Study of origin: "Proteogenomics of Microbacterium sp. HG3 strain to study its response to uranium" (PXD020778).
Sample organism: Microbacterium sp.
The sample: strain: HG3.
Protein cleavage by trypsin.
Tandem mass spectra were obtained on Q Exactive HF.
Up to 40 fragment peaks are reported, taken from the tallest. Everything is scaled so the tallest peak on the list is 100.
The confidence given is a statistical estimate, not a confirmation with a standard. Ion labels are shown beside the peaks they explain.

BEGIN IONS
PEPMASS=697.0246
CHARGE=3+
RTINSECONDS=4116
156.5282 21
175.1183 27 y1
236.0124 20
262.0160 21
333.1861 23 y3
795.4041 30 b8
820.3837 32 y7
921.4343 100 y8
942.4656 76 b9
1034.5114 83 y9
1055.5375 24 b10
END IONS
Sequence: (ac)-TISHTVGGFILTDEKDASR (highly likely)
Chemical formula: C90H145N25O32
Monoisotopic mass: 2088.0487 Da
Mass error: +1.5 ppm
Explained intensity: 87%
Bond coverage: 7 of 18
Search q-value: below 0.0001